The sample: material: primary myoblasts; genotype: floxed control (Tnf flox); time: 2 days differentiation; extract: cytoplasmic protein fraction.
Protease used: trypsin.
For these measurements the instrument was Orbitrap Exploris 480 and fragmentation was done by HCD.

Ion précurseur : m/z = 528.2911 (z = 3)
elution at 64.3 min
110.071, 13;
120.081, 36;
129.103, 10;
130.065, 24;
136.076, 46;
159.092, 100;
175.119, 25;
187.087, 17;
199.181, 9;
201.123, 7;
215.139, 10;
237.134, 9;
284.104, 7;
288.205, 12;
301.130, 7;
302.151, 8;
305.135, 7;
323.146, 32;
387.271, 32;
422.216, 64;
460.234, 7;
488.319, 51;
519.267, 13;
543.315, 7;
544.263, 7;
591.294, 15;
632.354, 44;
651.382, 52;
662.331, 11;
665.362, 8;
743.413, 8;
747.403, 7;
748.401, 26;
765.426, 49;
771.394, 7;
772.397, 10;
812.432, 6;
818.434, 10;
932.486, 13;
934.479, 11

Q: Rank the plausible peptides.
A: NAHVPLWNYTVLR
Reliability: secure, 99%
Close rivals: -

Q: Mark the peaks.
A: H immonium 110.07 | Y immonium 136.08 | W immonium 159.09 | y1 175.12 | int(TV) 201.12 | int(HV) 237.13 | y2 288.21 | int(WN) 301.13 | b3-H2O 305.14 | b3 323.15 | y3 387.27 | b4 422.22 | y4 488.32 | b5 519.27 | b6 632.35 | y5 651.38 | y6-NH3 748.40 | y6 765.43 | b7 818.43 | y7-NH3 934.48
Another precursor seems to contribute: VRAC(cam)GLNFADLMGR, charge 3, m/z 527.27; its peaks: b5 544.26 | y5 591.29 | y6 662.33 | b7 771.39